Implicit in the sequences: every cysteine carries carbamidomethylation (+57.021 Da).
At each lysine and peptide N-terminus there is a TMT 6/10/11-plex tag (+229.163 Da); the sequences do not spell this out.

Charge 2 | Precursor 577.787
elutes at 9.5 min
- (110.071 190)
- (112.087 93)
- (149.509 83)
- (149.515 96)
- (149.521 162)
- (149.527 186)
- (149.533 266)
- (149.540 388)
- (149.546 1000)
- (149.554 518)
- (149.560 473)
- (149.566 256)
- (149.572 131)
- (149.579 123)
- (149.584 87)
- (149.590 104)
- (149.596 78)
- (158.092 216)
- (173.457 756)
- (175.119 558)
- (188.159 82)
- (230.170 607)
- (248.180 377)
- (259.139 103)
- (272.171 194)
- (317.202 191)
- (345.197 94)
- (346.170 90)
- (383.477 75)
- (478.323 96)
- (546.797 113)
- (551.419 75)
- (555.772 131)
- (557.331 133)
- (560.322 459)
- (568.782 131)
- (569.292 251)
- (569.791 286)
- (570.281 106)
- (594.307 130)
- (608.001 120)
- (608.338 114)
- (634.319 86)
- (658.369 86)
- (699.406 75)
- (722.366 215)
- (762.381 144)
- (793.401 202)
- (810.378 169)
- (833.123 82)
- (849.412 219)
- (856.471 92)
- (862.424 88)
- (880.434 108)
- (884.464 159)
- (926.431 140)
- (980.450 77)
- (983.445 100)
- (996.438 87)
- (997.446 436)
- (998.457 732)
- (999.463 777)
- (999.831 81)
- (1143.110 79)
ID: DTSTQSMR
Confidence: probable, 90%
Modifications: only the fixed ones | Bond coverage: 5 of 7 | From protein: Cilia- and flagella-associated protein 206 (CFAP206, Q8IYR0) | Location: 577-584
Identified fragments:
230.170  tag ion
175.119  y1
849.412  b6
158.092  y1-NH3
317.202  a1
810.378  y7
762.381  b5
568.782  prec-H2O++
345.197  b1
112.087  Imm-R-NH3
634.319  b4
980.450  b7

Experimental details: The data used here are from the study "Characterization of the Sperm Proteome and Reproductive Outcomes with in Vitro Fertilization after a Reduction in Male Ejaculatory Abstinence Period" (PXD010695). The sample analysed here came from Homo sapiens. Conditions of this sample: material: sperm from semen; clinical group: normal. The protease here was trypsin. Fragmentation: HCD; instrument: Orbitrap Fusion.